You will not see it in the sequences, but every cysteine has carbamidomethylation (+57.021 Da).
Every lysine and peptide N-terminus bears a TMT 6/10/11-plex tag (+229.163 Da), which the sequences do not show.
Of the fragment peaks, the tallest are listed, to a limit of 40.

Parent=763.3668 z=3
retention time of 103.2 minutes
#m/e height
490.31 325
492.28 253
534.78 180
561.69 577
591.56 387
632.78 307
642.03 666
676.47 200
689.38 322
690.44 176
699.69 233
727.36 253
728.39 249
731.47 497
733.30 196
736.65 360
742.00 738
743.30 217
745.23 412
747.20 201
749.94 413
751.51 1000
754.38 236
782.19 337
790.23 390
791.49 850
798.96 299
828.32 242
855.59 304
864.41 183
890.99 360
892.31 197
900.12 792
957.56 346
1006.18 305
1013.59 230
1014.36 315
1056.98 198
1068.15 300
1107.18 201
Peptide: DFPGSGYDLTDTTQADLSR
Probability: 99%
Not ruled out: -
Precursor mass error: -0.9 ppm
Intensity explained: 47%
Species: Homo sapiens
Order not shown by the fragments: D1-F2, P3-S5, G6-D8, S18-R19
Assigned peaks:
900.12 b15 2+
642.03 b10 2+
749.94 y13 2+ or b12 2+
790.23 y7 or b6
591.56 b9 2+
890.99 b15-H2O 2+ or y8
957.56 b16 2+
490.31 y4
689.38 y6
1014.36 b17 2+
632.78 b10-H2O 2+
1006.18 y9
1068.15 b8
492.28 b2
699.69 b11 2+
1107.18 y10
733.30 b5
864.41 b14 2+
534.78 b8 2+
690.44 y6 M+1

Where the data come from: Sample from Homo sapiens. Recorded for this sample: run type: fraction series; material: hiPSC-derived pancreatic endocrine cells and adult pancreatic islets (mixed in TMT pool); extract: basic pH reversed-phase peptide fraction. enzyme=trypsin. How were the spectra acquired? On Orbitrap Fusion, using CID. Low-resolution MS/MS; allow 0.5 m/z on fragment masses.